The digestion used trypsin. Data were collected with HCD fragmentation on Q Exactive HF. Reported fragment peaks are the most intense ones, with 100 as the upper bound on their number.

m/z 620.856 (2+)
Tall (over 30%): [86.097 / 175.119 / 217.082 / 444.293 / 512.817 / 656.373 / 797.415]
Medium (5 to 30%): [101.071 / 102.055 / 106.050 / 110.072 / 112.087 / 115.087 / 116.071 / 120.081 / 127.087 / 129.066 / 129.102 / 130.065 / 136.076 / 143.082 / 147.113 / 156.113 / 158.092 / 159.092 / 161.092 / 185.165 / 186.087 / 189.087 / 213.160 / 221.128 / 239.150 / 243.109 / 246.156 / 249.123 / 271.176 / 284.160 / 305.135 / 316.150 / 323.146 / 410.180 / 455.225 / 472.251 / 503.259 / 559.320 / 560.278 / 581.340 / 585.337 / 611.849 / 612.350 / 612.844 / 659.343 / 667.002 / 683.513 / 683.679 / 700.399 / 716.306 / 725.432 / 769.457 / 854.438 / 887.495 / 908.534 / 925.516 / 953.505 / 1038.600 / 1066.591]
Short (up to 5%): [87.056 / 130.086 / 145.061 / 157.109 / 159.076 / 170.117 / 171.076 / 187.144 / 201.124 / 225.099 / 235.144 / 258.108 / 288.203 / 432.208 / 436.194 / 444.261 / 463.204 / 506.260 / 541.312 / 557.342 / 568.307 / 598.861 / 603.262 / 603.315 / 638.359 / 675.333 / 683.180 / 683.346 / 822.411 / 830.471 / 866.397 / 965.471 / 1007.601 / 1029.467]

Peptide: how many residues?
Length: 11 residues.

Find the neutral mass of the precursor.
Applying (m/z − 1.00728) × 2 yields 1239.697 Da.

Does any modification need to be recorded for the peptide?
Yes. Reportable: deamidation on N7.

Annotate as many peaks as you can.
175.119 (y1), 288.203 (y2), 444.293 (y4), 559.320 (y5), 656.373 (y6), 769.457 (y7), 512.817 (y9(2+)), 217.082 (b2), 316.150 (b3), 472.251 (b4), 585.337 (b5), 797.415 (b7), 854.438 (b8), 953.505 (b9), 1066.591 (b10), 157.109 (y1-H2O), 158.092 (y1-NH3), 271.176 (y2-NH3), 908.534 (y8-NH3), 1007.601 (y9-NH3), 455.225 (b4-NH3), 568.307 (b5-NH3), 189.087 (a2), 557.342 (a5), 925.516 (a9), 1038.600 (a10), 611.849 (p-H2O(2+)), 185.165 (internal VL-CO), 213.160 (internal VL), 86.097 (immonium L/I), 102.055 (immonium E), 112.087 (immonium R-NH3), 612.350 (p-H2O(2+) 13C)

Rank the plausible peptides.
{"SEVRLPN[Deamidated]GVLR": 0.99}

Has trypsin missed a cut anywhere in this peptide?
Count: 1. Location: after R4.

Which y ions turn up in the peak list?
y1, y2, y4, y5, y6, y7 and y9.

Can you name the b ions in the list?
b2, b3, b4, b5, b7, b8, b9 and b10.